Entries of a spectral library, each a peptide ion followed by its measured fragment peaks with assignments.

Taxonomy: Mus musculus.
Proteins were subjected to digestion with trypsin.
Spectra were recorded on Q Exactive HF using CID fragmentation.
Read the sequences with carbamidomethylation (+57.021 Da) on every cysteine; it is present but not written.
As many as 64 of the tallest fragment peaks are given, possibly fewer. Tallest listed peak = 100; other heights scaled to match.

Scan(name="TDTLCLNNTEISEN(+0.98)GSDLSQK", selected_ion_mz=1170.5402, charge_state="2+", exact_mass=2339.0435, mz=[300.1207, 362.2026, 475.2856, 613.3148, 686.3085, 704.3302, 704.3527, 734.3626, 849.3950, 978.4386, 1065.4763, 1116.9974, 1118.0643, 1118.5336, 1120.4664, 1120.5151, 1178.5519, 1275.6064, 1909.8420, 2092.9355, 2123.9773, 2287.9919, 2303.9973, 2322.0200, 2340.0559, 2340.7339, 2342.9761], intensity=[1.1, 3.3, 1.3, 1.3, 1.9, 1.9, 1.2, 2.8, 7.1, 3.4, 8.5, 1.6, 2.3, 1.5, 2.8, 2.4, 2.2, 2.4, 3.6, 1.5, 2.0, 2.2, 4.0, 17.0, 100.0, 1.0, 4.1], annotation=["b3-H2O", "y3", "y4", "", "b6-H2O", "b6", "", "y7", "y8", "y9", "y10", "", "", "", "", "", "y11", "b11", "y17", "", "y19", "", "", "", "prec", "", ""])
Posterior probability: 0.98

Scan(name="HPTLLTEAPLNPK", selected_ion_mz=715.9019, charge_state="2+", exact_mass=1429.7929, mz=[235.1104, 235.1191, 244.1674, 312.1934, 325.1841, 329.1447, 330.1836, 358.2133, 412.2126, 425.2774, 431.2392, 512.2720, 526.3196, 539.2989, 551.3287, 551.8082, 552.3174, 554.2991, 568.3453, 574.3325, 616.8367, 619.3650, 629.3492, 639.3768, 646.3675, 651.8636, 652.3507, 663.3810, 685.3803, 688.8696, 710.3788, 726.4066, 727.3845, 764.4164, 768.4296, 792.4180, 845.4507, 863.4653, 863.4866, 869.4736, 901.4417, 903.4630, 974.5269, 982.5596, 989.5460, 1000.5334, 1021.5922, 1068.5828, 1073.5930, 1095.6451, 1096.6458, 1101.5841, 1103.6063, 1123.6587, 1135.6178, 1178.6825, 1187.6506, 1196.6908, 1276.7495, 1293.7490, 1293.7539, 1412.7896, 1430.7407, 1430.7953], intensity=[2.9, 10.3, 4.1, 2.2, 1.6, 1.5, 1.8, 2.9, 1.3, 1.4, 1.5, 1.7, 1.8, 3.3, 2.0, 1.5, 2.3, 2.1, 10.9, 1.6, 1.6, 1.6, 1.4, 3.5, 3.3, 1.4, 2.0, 4.9, 2.3, 1.3, 2.2, 1.8, 1.3, 1.3, 5.5, 1.6, 2.6, 6.6, 2.6, 7.0, 2.9, 1.5, 3.7, 7.0, 1.3, 2.3, 1.8, 1.7, 2.9, 1.5, 1.7, 1.6, 2.5, 2.3, 2.2, 2.1, 4.3, 5.2, 10.1, 7.5, 1.7, 55.3, 10.1, 100.0], annotation=["", "b2", "y2", "int(PTL)", "", "", "", "y3", "", "int(PTLL)", "b4-H2O", "", "", "", "y5-NH3", "", "", "", "y5", "", "", "", "", "y6", "", "", "", "b6", "", "", "", "", "", "", "y7", "b7", "b8-H2O", "b8", "", "y8", "", "", "", "y9", "", "", "", "", "b10", "y10", "y10 M+1", "", "", "", "", "y11-H2O", "b11", "y11", "", "y12", "", "", "", "prec"])
Posterior probability: 0.99

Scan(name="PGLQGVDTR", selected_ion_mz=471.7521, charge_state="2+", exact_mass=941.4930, mz=[240.1267, 258.1541, 268.1643, 276.1673, 277.1159, 277.1627, 285.1890, 298.1750, 299.1701, 344.1963, 351.2008, 368.2260, 373.7048, 386.1866, 391.1860, 391.2059, 395.1812, 395.5288, 396.2241, 400.1761, 412.2195, 420.2284, 423.2227, 438.1942, 490.2658, 491.2611, 505.2625, 515.2874, 524.3202, 530.2770, 536.3121, 537.2299, 547.2842, 553.3665, 568.2733, 582.3060, 602.3607, 606.2866, 614.2958, 633.3647, 633.3827, 640.3015, 648.3505, 657.3441, 658.3135, 658.3296, 667.3424, 675.3447, 676.3267, 682.3170, 747.3964, 754.3870, 771.3973, 777.3926, 788.4279, 796.3192, 818.4451, 828.4216, 845.4473, 845.4789, 848.4093, 849.4478, 942.4988, 943.5135], intensity=[1.9, 2.0, 10.0, 23.6, 2.0, 1.9, 5.0, 3.0, 2.4, 1.7, 6.4, 3.9, 2.0, 1.9, 2.5, 2.9, 1.7, 1.7, 3.9, 4.3, 2.7, 2.0, 1.7, 2.0, 6.0, 4.6, 2.2, 2.3, 2.4, 5.4, 2.2, 1.9, 60.8, 1.7, 1.9, 2.5, 2.0, 3.3, 1.9, 8.6, 2.4, 7.1, 1.7, 2.5, 30.8, 3.8, 18.0, 43.3, 3.1, 2.0, 4.3, 3.5, 6.8, 3.5, 33.8, 2.6, 5.3, 11.0, 100.0, 6.0, 4.5, 2.0, 44.6, 6.7], annotation=["", "y2-H2O", "b3", "y2", "", "", "", "", "int(GLQ)", "", "", "", "", "", "", "", "", "", "b4", "", "", "", "y8++", "", "y4", "", "", "", "", "", "", "", "y5", "", "", "", "", "", "", "", "", "", "", "", "y6-NH3", "", "b7", "y6", "", "", "", "", "y7-NH3", "", "y7", "", "", "y8-NH3", "y8", "", "", "", "prec", ""])
Posterior probability: 0.99

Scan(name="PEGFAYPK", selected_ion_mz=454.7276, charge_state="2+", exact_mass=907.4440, mz=[199.1071, 244.1641, 272.1204, 284.1227, 312.6411, 325.1690, 333.1873, 334.1375, 375.1578, 375.6750, 389.6549, 399.2192, 405.1799, 407.2351, 407.7173, 409.6803, 411.6924, 418.7352, 424.1867, 431.1904, 434.1995, 437.7002, 440.0025, 445.2773, 449.2192, 462.1321, 474.2325, 478.2707, 484.2102, 490.1748, 497.2127, 502.2292, 506.2589, 509.2348, 513.2491, 513.2906, 515.2355, 515.3136, 540.2397, 540.2553, 550.2324, 551.7811, 567.3005, 612.3303, 614.3462, 621.2924, 634.2203, 637.3003, 646.3859, 661.3653, 662.3501, 665.2864, 673.3702, 682.3545, 739.3561, 760.4366, 779.3378, 798.4026, 798.4850, 811.3961, 847.3945, 853.2277, 861.5195, 909.5147], intensity=[21.5, 17.0, 15.4, 15.3, 10.8, 10.7, 13.6, 14.7, 12.0, 12.3, 14.7, 23.7, 24.4, 48.4, 11.4, 22.9, 13.9, 13.4, 11.5, 30.4, 10.6, 12.2, 10.7, 18.2, 12.3, 12.9, 55.5, 14.6, 11.2, 12.2, 13.4, 49.9, 11.4, 11.5, 19.0, 11.4, 20.4, 15.2, 22.6, 17.3, 14.9, 11.9, 25.0, 14.4, 14.0, 11.8, 33.6, 44.4, 27.5, 24.7, 25.5, 51.8, 12.1, 72.1, 11.5, 14.0, 11.7, 16.8, 14.0, 100.0, 36.6, 10.8, 12.3, 24.5], annotation=["a2", "y2", "", "b3", "", "", "", "int(EGF)", "", "", "", "", "", "", "", "", "", "", "", "b4", "", "", "", "", "", "", "a5", "y4", "b5-H2O", "", "", "b5", "", "", "", "", "", "", "", "", "", "", "", "", "", "", "", "a6", "", "", "", "b6", "", "y6", "", "", "", "", "", "y7", "", "", "", ""])
Posterior probability: 0.99